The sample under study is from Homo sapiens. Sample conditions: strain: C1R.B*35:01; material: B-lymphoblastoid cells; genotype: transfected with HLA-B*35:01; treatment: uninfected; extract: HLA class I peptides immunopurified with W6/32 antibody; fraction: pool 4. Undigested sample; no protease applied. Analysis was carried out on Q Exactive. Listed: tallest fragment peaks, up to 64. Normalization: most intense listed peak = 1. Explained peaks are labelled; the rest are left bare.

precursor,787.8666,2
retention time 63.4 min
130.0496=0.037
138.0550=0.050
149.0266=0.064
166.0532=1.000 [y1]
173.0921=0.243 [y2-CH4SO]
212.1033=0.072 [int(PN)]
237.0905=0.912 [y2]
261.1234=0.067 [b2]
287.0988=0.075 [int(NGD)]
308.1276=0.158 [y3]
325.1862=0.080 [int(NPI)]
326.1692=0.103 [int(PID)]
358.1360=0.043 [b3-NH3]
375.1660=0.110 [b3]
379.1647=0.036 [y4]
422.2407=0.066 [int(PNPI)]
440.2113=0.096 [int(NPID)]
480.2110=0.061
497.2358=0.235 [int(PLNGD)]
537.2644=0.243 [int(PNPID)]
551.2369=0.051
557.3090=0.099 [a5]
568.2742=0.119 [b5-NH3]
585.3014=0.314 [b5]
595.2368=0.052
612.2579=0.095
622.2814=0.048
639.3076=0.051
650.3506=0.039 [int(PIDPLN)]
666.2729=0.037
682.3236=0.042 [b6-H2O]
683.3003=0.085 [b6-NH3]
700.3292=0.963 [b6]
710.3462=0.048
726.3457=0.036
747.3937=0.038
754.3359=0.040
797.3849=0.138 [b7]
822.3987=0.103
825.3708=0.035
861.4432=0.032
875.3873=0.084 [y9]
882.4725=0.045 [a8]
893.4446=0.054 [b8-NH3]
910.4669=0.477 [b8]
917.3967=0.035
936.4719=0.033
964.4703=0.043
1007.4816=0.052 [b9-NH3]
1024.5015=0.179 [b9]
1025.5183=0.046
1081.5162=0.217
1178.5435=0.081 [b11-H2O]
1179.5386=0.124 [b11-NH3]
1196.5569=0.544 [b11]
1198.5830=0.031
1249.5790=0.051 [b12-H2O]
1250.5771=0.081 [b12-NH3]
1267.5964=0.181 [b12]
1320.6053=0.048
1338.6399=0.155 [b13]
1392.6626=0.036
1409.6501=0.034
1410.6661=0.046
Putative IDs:
- YPNPIDPLNGDAAAM[+15.9949] (0.80)
- PYNPIDPLNGDAAAM[+15.9949] (0.20)
The order of two neighbouring residues is in doubt.